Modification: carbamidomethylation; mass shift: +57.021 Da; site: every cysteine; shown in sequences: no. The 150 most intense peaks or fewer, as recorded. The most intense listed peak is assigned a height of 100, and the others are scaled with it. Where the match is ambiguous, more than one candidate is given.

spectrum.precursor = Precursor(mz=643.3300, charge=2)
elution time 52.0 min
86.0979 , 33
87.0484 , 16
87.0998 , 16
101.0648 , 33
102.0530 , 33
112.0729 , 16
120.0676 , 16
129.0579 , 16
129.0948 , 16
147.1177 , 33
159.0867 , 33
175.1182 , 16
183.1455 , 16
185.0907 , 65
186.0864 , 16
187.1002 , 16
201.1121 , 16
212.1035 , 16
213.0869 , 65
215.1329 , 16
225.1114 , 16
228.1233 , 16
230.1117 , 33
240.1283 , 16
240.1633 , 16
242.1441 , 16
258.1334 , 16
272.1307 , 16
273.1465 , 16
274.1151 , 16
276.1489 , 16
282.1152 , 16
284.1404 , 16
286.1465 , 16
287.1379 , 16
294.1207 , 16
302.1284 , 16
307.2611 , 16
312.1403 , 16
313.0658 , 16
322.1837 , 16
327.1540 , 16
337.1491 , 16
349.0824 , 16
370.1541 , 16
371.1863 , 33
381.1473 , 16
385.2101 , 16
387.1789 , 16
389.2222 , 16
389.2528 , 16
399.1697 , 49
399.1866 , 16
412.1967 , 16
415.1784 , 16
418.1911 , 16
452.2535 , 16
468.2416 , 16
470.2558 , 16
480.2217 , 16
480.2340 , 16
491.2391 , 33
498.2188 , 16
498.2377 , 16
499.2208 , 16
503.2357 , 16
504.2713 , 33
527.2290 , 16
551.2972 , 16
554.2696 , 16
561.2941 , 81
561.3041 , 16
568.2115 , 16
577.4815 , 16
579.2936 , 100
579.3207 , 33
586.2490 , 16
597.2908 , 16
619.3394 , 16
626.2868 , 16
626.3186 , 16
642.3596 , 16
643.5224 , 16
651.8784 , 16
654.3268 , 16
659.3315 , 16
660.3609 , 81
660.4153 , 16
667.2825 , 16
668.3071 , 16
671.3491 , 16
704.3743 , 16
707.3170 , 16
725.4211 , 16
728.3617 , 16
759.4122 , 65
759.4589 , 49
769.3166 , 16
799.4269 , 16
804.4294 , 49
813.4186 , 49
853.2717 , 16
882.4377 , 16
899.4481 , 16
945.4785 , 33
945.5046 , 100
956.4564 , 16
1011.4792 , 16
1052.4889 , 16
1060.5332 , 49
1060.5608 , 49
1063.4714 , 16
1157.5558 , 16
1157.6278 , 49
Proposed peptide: GAPDWVVGDLEK
Probability correct: 0.99
Modifications: none | Formula: C58H88N14O19 | Theoretical neutral mass: 1284.6350 Da | Error: +8.1 ppm | Explained intensity: 25% | Bond coverage: 7 of 11 | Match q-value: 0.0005 | Order not shown by the fragments: G1-A2, D9-K12
Ion assignments:
immonium L/I 86.0979
internal-VGDL 385.2101
internal-PDW 399.1697
internal-PDWV 498.2377
y4 504.2713
b5 527.2290
y5 561.2941
y10^2 579.2936
b6 626.2868
internal-PDWVVG 654.3268
y6 660.3609
y7 759.4122
y8 945.5046
y9 1060.5332

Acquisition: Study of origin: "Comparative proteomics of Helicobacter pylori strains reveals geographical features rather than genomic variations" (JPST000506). Recorded for this sample: organism: Helicobacter pylori. Enzymatic digestion was performed using trypsin.